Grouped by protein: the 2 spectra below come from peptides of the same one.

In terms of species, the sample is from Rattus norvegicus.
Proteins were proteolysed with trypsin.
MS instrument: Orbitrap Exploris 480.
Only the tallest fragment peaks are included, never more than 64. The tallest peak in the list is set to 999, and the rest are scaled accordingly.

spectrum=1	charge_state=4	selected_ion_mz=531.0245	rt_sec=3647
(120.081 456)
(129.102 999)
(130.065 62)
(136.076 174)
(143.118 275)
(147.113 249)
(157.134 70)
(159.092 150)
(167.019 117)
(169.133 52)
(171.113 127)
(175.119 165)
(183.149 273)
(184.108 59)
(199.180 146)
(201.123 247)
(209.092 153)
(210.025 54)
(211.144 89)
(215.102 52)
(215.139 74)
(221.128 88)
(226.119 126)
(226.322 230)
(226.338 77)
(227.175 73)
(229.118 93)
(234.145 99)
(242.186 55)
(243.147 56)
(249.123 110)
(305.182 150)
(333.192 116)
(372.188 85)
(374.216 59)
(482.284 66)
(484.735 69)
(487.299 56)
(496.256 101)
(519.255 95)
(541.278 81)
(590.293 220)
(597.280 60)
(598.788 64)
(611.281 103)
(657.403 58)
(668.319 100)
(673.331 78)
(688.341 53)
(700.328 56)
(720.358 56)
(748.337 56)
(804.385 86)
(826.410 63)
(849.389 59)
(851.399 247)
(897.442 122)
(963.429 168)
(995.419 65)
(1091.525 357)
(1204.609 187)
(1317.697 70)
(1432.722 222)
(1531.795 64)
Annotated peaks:
  147.11 y(1) +K
  333.19 y(2) +W
  496.26 y(3) +Y
  611.28 y(4) +D
  748.34 y(5) +H
  849.39 y(6) +T
  963.43 y(7) +N
  1091.53 y(8) +K
  1204.61 y(9) +I
  1317.70 y(10) +I
  1432.72 y(11) +D
  1531.80 y(12) +V
  243.15 b(2) +NK
  372.19 b(3) +E
  519.26 b(4) +F
  590.29 b(5) +A
  804.39 b(7) +VD
  129.10 y(1)-H2O
  226.12 b(2)-NH3
  120.08 Imm-F
  136.08 Imm-Y
  159.09 Imm-W
Possible peptides:
1) NKEFAVDIIKNTHDYWK - 0.99

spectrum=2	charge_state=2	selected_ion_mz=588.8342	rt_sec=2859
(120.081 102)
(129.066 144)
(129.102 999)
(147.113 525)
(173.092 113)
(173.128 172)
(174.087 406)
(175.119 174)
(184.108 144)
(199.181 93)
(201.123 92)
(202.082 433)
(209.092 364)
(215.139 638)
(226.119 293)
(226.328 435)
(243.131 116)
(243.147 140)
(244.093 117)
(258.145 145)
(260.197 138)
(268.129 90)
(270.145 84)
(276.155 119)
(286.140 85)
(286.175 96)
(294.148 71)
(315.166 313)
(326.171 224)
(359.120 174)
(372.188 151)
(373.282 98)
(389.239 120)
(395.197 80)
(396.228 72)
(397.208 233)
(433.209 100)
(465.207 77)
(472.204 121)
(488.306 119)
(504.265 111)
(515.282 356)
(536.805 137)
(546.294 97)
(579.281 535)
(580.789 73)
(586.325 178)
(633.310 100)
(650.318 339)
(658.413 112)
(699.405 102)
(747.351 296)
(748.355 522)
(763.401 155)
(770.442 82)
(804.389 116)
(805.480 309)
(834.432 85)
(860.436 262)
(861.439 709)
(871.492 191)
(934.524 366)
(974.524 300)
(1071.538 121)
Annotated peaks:
  147.11 y(1) +K
  260.20 y(2) +I
  373.28 y(3) +I
  488.31 y(4) +D
  658.41 y(6) +AV
  805.48 y(7) +F
  934.52 y(8) +E
  243.15 b(2) +NK
  372.19 b(3) +E
  804.39 b(7)
  129.10 y(1)-H2O
  226.12 b(2)-NH3
  120.08 Imm-F
Possible peptides:
1) NKEFAVDIIK - 0.99
Apparently also in the isolation window: NSLLNEDLEK (2+, m/z 587.80): b(2) 202.08, y(2) 276.16, b(3) 315.17, y(3) 389.24, y(4) 504.27, y(5) 633.31, y(6) 747.35, y(7) 860.44

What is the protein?
inorganic diphosphatase (Ppa1, Q499R7).

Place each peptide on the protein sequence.
NKEFAVDIIK (254-263), NKEFAVDIIKNTHDYWK (254-270).

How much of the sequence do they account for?
17/331 residues (5%).